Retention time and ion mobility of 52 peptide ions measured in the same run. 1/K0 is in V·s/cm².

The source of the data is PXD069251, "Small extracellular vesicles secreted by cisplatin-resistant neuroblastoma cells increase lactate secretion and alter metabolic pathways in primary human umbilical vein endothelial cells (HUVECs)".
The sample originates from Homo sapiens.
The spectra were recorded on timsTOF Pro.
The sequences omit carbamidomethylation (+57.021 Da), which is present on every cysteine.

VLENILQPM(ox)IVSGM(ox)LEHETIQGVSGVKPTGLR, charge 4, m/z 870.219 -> 1/K0 1.072, RT 44.5 min
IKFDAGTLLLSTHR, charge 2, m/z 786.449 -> 1/K0 1.113, RT 33.6 min
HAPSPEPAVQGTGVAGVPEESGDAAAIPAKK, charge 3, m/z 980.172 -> 1/K0 1.168, RT 24.1 min
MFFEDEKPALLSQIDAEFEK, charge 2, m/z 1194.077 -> 1/K0 1.276, RT 50.2 min
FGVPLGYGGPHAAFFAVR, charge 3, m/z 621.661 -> 1/K0 0.891, RT 43.0 min
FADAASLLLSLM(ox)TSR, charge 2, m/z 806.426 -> 1/K0 1.141, RT 51.2 min
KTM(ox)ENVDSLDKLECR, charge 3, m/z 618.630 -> 1/K0 0.868, RT 17.9 min
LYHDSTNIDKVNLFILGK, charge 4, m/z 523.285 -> 1/K0 0.838, RT 38.2 min
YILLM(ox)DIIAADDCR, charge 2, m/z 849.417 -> 1/K0 1.080, RT 48.2 min
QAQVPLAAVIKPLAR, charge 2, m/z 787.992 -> 1/K0 1.113, RT 37.4 min
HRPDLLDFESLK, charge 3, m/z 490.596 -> 1/K0 0.806, RT 32.0 min
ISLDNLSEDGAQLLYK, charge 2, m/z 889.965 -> 1/K0 1.127, RT 45.3 min
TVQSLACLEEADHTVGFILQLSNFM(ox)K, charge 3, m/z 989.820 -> 1/K0 1.026, RT 58.1 min
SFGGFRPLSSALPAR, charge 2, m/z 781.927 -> 1/K0 1.052, RT 33.0 min
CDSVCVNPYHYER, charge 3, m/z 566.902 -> 1/K0 0.853, RT 20.2 min
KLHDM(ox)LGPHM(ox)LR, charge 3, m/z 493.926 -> 1/K0 0.816, RT 10.4 min
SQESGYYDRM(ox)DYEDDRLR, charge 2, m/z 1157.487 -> 1/K0 1.158, RT 17.7 min
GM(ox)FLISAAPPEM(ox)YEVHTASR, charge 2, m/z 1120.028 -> 1/K0 1.204, RT 32.6 min
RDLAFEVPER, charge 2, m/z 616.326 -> 1/K0 0.898, RT 23.8 min
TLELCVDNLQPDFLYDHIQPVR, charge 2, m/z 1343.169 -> 1/K0 1.331, RT 49.8 min
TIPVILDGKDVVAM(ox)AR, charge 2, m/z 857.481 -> 1/K0 1.146, RT 34.2 min
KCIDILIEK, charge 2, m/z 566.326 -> 1/K0 0.876, RT 23.5 min
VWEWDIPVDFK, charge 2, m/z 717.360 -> 1/K0 0.968, RT 51.5 min
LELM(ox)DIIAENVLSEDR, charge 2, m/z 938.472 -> 1/K0 1.130, RT 50.8 min
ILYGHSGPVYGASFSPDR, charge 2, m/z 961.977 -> 1/K0 1.125, RT 27.7 min
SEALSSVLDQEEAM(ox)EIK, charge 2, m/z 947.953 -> 1/K0 1.128, RT 35.9 min
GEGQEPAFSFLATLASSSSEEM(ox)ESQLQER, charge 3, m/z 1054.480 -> 1/K0 1.055, RT 54.0 min
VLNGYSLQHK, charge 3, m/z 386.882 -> 1/K0 0.720, RT 14.7 min
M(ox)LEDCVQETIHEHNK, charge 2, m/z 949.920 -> 1/K0 1.144, RT 19.0 min
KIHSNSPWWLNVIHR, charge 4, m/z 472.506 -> 1/K0 0.771, RT 32.1 min
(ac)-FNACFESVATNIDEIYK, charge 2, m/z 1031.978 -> 1/K0 1.167, RT 54.7 min
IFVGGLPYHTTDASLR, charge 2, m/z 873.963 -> 1/K0 1.112, RT 32.6 min
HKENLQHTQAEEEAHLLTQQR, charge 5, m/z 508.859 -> 1/K0 0.808, RT 16.1 min
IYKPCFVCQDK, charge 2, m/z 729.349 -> 1/K0 0.994, RT 19.6 min
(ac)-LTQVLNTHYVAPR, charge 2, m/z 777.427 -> 1/K0 1.051, RT 31.5 min
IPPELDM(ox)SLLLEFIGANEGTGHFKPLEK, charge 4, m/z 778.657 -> 1/K0 0.962, RT 53.2 min
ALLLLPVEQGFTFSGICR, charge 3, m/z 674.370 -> 1/K0 0.939, RT 57.2 min
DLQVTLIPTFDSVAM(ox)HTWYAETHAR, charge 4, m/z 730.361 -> 1/K0 0.965, RT 52.2 min
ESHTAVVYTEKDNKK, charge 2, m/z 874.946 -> 1/K0 1.135, RT 9.1 min
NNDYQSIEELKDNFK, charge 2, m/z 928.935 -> 1/K0 1.110, RT 31.4 min
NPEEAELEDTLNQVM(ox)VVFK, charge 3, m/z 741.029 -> 1/K0 0.974, RT 53.5 min
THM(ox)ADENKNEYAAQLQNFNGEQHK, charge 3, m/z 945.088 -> 1/K0 1.078, RT 17.6 min
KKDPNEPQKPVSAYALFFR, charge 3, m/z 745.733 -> 1/K0 0.906, RT 30.7 min
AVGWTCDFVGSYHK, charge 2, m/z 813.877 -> 1/K0 1.039, RT 30.2 min
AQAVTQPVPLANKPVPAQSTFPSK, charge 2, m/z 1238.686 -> 1/K0 1.254, RT 28.2 min
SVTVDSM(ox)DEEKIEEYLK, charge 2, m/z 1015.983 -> 1/K0 1.241, RT 34.3 min
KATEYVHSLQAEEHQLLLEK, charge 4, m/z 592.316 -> 1/K0 0.874, RT 29.7 min
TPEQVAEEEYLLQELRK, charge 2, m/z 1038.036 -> 1/K0 1.251, RT 39.1 min
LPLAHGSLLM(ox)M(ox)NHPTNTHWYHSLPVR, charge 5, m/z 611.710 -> 1/K0 0.886, RT 28.6 min
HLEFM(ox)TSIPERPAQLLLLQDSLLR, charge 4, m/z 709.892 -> 1/K0 0.962, RT 49.9 min
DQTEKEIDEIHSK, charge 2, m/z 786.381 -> 1/K0 1.026, RT 13.2 min
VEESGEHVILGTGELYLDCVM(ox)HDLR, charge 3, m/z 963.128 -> 1/K0 1.145, RT 45.5 min